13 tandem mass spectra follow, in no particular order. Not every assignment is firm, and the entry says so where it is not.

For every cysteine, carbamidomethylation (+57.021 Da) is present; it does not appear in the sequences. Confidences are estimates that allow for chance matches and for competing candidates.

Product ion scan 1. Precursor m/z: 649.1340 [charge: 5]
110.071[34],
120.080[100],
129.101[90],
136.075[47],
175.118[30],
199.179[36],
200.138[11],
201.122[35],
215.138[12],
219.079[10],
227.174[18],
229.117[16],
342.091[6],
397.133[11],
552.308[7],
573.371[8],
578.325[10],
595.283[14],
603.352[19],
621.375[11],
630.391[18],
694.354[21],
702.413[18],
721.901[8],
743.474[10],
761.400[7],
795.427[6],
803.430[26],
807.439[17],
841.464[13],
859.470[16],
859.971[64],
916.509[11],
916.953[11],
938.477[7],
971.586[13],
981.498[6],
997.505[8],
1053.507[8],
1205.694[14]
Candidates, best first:
#1 MSTANTDPFKDDLKIDLMPHDLITQLLR [60%]
#2 none of these [40%]
Matched peaks: {"175.118": "y1", "630.391": "y5", "743.474": "y6", "971.586": "y8", "1205.694": "y10", "603.352": "y10²⁺", "219.079": "b2", "110.071": "imm(H)", "120.080": "imm(F)"}

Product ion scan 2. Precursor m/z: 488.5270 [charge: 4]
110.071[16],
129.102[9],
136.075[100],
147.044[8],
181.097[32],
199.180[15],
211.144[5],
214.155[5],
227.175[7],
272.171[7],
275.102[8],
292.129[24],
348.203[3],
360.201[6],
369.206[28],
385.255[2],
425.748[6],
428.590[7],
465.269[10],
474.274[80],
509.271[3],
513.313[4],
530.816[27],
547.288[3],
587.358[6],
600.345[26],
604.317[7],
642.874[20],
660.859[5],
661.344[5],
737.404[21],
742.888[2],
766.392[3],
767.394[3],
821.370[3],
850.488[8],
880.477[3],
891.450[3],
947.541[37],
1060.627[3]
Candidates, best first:
#1 QLLLYLTSKSEKDAVSR [90%]
Intensity explained: 27%
Bond coverage: 4 of 16
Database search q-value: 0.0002
Source protein: E3 ubiquitin-protein ligase TRIP12 (TRIP12, Q14669)
Matched peaks: {"547.288": "y5", "891.450": "y8", "604.317": "y11²⁺", "660.859": "y12²⁺", "1060.627": "b9", "530.816": "b9²⁺", "880.477": "b16-NH3²⁺", "214.155": "a2", "136.075": "imm(Y)"}

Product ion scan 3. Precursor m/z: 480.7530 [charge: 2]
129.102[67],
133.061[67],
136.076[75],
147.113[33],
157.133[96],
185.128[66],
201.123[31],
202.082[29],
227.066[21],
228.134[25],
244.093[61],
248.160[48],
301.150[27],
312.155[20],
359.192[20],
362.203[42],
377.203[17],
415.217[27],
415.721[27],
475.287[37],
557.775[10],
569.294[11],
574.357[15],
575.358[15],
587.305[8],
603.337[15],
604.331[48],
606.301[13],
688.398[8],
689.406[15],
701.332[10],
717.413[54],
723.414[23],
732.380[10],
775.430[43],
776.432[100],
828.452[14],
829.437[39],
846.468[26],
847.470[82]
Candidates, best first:
#1 DQINIETK [99%]
Intensity explained: 28%
Bond coverage: 5 of 7
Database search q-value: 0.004
Source protein: Regulator of nonsense transcripts 2 (UPF2, Q9HAU5)
Matched peaks: {"147.113": "y1", "248.160": "y2", "377.203": "y3", "604.331": "y5", "717.413": "y6", "244.093": "b2", "129.102": "y1-H2O", "359.192": "y3-H2O", "587.305": "y5-NH3", "828.452": "y7-NH3", "227.066": "b2-NH3"}

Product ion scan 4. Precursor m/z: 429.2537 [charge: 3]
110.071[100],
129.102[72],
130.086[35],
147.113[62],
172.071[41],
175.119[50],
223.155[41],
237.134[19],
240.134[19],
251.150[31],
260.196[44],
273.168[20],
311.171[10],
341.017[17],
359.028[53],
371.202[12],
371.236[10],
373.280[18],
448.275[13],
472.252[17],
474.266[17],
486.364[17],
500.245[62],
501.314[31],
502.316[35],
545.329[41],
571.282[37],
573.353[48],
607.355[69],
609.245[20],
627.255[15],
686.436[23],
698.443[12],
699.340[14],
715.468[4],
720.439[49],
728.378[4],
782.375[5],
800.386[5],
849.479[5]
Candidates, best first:
#1 VRDEAQTLILK [99%]
Intensity explained: 35%
Bond coverage: 8 of 10
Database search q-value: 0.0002
Source protein: Isoform 3 of CLIP-associating protein 2 (CLASP2, O75122-3)
Matched peaks: {"147.113": "y1", "260.196": "y2", "373.280": "y3", "486.364": "y4", "715.468": "y6", "371.202": "b3", "500.245": "b4", "571.282": "b5", "699.340": "b6", "800.386": "b7", "129.102": "y1-H2O", "130.086": "y1-NH3", "698.443": "y6-NH3", "782.375": "b7-H2O", "472.252": "a4"}

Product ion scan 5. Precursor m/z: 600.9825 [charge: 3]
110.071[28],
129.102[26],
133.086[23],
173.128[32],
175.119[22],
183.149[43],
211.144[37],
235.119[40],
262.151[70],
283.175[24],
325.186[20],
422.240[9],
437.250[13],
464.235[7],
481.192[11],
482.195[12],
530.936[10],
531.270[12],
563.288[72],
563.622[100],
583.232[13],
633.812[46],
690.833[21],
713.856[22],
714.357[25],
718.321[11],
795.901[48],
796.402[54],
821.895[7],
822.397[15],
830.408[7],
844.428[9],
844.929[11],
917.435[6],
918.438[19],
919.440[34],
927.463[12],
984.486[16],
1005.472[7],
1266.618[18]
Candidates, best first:
#1 IPPLNPGQGPGPNKGDSR [99%]
Intensity explained: 64%
Bond coverage: 9 of 17
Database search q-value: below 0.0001
Source protein: pre-mRNA 3' end processing protein WDR33 (WDR33, Q9C0J8)
Matched peaks: {"175.119": "y1", "262.151": "y2", "830.408": "y8", "927.463": "y9", "464.235": "y9²⁺", "984.486": "y10", "1266.618": "y13", "633.812": "y13²⁺", "690.833": "y14²⁺", "795.901": "y16²⁺", "530.936": "y16³⁺", "844.428": "y17²⁺", "563.288": "y17³⁺", "211.144": "b2", "183.149": "a2", "325.186": "int PLN", "422.240": "int PPLN", "531.270": "y16³⁺ isotope", "563.622": "y17³⁺ isotope", "796.402": "y16²⁺ isotope", "844.929": "y17²⁺ isotope"}

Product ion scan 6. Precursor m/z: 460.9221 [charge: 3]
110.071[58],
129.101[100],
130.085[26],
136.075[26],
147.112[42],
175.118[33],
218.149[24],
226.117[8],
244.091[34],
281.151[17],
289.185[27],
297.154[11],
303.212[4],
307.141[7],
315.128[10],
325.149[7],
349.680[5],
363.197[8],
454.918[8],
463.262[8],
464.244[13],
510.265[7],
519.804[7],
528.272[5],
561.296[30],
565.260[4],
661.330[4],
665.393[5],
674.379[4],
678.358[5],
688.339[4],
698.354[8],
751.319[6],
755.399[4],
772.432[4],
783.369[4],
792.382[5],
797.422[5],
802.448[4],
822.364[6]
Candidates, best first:
#1 EGGVLKVHPTSTR [99%]
Intensity explained: 42%
Bond coverage: 9 of 12
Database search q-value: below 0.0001
Source protein: Inositol-3-phosphate synthase 1 (ISYNA1, Q9NPH2)
Matched peaks: {"175.118": "y1", "363.197": "y3", "464.244": "y4", "561.296": "y5", "281.151": "y5²⁺", "698.354": "y6", "349.680": "y6²⁺", "797.422": "y7", "463.262": "y8²⁺", "519.804": "y9²⁺", "244.091": "b3", "325.149": "b4-H2O", "665.393": "b7-H2O", "802.448": "b8-H2O", "454.918": "precursor-H2O³⁺", "110.071": "imm(H)"}

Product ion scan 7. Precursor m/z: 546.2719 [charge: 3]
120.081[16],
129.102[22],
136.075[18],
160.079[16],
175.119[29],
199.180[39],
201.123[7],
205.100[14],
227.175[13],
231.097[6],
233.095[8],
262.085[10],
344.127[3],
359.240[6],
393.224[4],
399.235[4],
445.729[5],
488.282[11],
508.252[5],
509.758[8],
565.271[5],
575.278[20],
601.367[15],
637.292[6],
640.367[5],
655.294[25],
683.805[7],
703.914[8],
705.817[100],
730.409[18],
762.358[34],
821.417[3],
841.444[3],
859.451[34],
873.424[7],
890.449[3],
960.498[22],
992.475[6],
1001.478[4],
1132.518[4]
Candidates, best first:
#1 ILTCMQGMEEIRR [99%]
Intensity explained: 53%
Bond coverage: 7 of 12
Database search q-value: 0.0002
Source protein: E3 ubiquitin-protein ligase UBR1 (UBR1, Q8IWV7)
Matched peaks: {"175.119": "y1", "890.449": "y7", "445.729": "y7²⁺", "509.758": "y8²⁺", "575.278": "y9²⁺", "655.294": "y10²⁺", "705.817": "y11²⁺", "762.358": "y12²⁺", "227.175": "b2", "873.424": "y7-NH3", "1001.478": "y8-NH3", "1132.518": "y9-NH3", "199.180": "a2", "262.085": "int TC", "399.235": "int EIR"}

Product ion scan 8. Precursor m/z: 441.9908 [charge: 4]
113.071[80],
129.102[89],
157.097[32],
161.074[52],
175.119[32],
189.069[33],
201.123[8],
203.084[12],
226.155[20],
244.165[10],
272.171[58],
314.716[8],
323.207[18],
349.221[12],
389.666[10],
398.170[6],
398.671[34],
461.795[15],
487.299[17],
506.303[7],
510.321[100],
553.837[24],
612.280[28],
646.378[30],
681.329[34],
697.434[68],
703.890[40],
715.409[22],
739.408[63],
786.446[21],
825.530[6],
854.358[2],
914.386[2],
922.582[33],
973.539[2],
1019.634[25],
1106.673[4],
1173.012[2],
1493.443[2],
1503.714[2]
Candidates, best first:
#1 VGMADANSPPKPLSKPR [99%]
Intensity explained: 74%
Bond coverage: 12 of 16
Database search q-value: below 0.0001
Source protein: DNA (cytosine-5)-methyltransferase 1 (DNMT1, P26358)
Matched peaks: {"175.119": "y1", "272.171": "y2", "487.299": "y4", "697.434": "y6", "349.221": "y6²⁺", "825.530": "y7", "922.582": "y8", "461.795": "y8²⁺", "1019.634": "y9", "510.321": "y9²⁺", "1106.673": "y10", "553.837": "y10²⁺", "646.378": "y12²⁺", "703.890": "y13²⁺", "739.408": "y14²⁺", "157.097": "b2", "129.102": "a2", "161.074": "int GM-CO", "189.069": "int GM", "201.123": "int LS", "203.084": "int MA", "226.155": "int PK", "323.207": "int PPK"}

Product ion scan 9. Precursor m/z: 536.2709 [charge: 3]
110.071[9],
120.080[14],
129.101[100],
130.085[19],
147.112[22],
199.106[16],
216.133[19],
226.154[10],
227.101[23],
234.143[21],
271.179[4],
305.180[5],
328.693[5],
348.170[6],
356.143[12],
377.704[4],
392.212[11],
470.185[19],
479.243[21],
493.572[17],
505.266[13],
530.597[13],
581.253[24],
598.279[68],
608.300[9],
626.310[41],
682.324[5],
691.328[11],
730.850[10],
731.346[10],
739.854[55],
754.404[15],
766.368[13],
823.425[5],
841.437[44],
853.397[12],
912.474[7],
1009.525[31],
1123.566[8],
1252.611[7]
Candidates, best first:
#1 KPEENPASKFSSASK [99%]
Intensity explained: 98%
Bond coverage: 14 of 14
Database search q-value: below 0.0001
Source protein: Eukaryotic translation initiation factor 4B (EIF4B, P23588)
Matched peaks: {"147.112": "y1", "234.143": "y2", "305.180": "y3", "392.212": "y4", "479.243": "y5", "626.310": "y6", "754.404": "y7", "377.704": "y7²⁺", "841.437": "y8", "912.474": "y9", "1009.525": "y10", "505.266": "y10²⁺", "1123.566": "y11", "1252.611": "y12", "691.328": "y13²⁺", "739.854": "y14²⁺", "493.572": "y14³⁺", "226.154": "b2", "598.279": "b5", "348.170": "b6²⁺", "766.368": "b7", "853.397": "b8", "608.300": "b11²⁺", "730.850": "b14²⁺", "129.101": "y1-H2O", "130.085": "y1-NH3", "216.133": "y2-H2O", "823.425": "y8-H2O", "682.324": "y13-H2O²⁺", "731.346": "y14-NH3²⁺", "581.253": "b5-NH3", "530.597": "precursor-NH3³⁺", "199.106": "int PE-CO", "227.101": "int PE", "356.143": "int PEE", "470.185": "int PEEN", "120.080": "imm(F)"}

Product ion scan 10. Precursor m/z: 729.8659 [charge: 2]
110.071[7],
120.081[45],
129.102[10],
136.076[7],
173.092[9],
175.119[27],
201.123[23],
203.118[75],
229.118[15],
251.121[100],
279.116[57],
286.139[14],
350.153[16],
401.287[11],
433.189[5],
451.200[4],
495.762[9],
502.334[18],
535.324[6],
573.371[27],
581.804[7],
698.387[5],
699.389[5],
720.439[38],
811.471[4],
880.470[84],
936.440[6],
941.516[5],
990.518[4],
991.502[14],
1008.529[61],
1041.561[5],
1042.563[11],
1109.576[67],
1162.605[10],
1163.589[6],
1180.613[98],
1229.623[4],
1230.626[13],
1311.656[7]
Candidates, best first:
#1 FMATQCFATLIR [99%]
Intensity explained: 77%
Bond coverage: 10 of 11
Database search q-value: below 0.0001
Source protein: TATA-binding protein-associated factor 172 (BTAF1, O14981)
Matched peaks: {"175.119": "y1", "401.287": "y3", "502.334": "y4", "573.371": "y5", "720.439": "y6", "880.470": "y7", "1008.529": "y8", "1109.576": "y9", "1180.613": "y10", "1311.656": "y11", "279.116": "b2", "350.153": "b3", "451.200": "b4", "990.518": "y8-H2O", "991.502": "y8-NH3", "495.762": "y8-H2O²⁺", "1162.605": "y10-H2O", "1163.589": "y10-NH3", "581.804": "y10-H2O²⁺", "433.189": "b4-H2O", "251.121": "a2", "173.092": "int AT", "120.081": "imm(F)"}

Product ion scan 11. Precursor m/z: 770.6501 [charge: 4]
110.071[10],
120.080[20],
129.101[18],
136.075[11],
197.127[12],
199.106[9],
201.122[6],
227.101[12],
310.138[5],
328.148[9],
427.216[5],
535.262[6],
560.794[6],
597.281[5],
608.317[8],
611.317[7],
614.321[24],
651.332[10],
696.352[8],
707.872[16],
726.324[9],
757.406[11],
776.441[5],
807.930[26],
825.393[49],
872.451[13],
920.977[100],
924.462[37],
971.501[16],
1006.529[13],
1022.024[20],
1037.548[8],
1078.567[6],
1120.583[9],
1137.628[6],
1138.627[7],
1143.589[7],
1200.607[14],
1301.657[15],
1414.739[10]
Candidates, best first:
#1 VPAEGLEEVLTTPETVLTGHTEKICSLR [98%]
Intensity explained: 84%
Bond coverage: 17 of 27
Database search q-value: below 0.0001
Source protein: Coronin-7 (CORO7, P57737)
Matched peaks: {"535.262": "y4", "776.441": "y6", "1006.529": "y8", "1143.589": "y9", "1200.607": "y10", "1301.657": "y11", "651.332": "y11²⁺", "1414.739": "y12", "707.872": "y12²⁺", "757.406": "y13²⁺", "807.930": "y14²⁺", "872.451": "y15²⁺", "920.977": "y16²⁺", "614.321": "y16³⁺", "971.501": "y17²⁺", "1022.024": "y18²⁺", "1078.567": "y19²⁺", "197.127": "b2", "696.352": "b7", "825.393": "b8", "924.462": "b9", "1037.548": "b10", "1120.583": "b11-H2O", "199.106": "int TP", "201.122": "int TV", "227.101": "int PE", "310.138": "int TPE-H2O", "328.148": "int TPE", "427.216": "int PETV", "597.281": "int PAEGLE", "110.071": "imm(H)"}

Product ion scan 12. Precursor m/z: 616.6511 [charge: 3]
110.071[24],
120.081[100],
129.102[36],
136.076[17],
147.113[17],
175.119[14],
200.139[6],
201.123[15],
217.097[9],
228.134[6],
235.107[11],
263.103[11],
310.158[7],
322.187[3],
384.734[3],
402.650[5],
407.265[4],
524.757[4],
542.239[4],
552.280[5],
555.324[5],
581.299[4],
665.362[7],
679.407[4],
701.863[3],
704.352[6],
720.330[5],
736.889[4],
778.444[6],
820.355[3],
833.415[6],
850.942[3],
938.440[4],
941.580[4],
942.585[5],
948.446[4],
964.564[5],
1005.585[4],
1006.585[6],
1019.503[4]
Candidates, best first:
#1 QVFAPMLLKDQEWSR [80%]
#2 none of these [20%]
Matched peaks: {"175.119": "y1", "820.355": "y6", "948.446": "y7", "701.863": "y11²⁺", "228.134": "b2", "200.139": "a2", "120.081": "imm(F)"}

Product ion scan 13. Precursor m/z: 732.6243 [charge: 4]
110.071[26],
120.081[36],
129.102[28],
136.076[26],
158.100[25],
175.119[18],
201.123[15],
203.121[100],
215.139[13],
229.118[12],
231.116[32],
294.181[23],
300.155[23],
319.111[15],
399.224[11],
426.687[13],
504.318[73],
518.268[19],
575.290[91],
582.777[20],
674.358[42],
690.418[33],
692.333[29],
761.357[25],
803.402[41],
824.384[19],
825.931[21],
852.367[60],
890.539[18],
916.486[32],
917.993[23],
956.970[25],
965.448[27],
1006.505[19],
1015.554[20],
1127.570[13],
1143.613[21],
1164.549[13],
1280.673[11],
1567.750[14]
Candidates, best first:
#1 TRTFADCIQALLEQHQVLEVGGNTAR [99%]
Intensity explained: 58%
Bond coverage: 15 of 25
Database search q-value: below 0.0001
Source protein: General transcription factor 3C polypeptide 1 (GTF3C1, Q12789)
Matched peaks: {"175.119": "y1", "518.268": "y5", "575.290": "y6", "674.358": "y7", "803.402": "y8", "916.486": "y9", "1015.554": "y10", "1143.613": "y11", "1280.673": "y12", "825.931": "y15²⁺", "917.993": "y17²⁺", "692.333": "b6", "852.367": "b7", "426.687": "b7²⁺", "965.448": "b8", "1164.549": "b10", "582.777": "b10²⁺", "956.970": "b16²⁺", "1006.505": "b17²⁺", "1127.570": "b19²⁺", "201.123": "int EV-CO", "229.118": "int EV", "399.224": "int LEVG", "110.071": "imm(H)", "120.081": "imm(F)"}

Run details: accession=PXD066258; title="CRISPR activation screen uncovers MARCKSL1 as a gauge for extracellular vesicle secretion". Sample species: Homo sapiens. enzyme=trypsin. For these spectra the fragmentation method was HCD.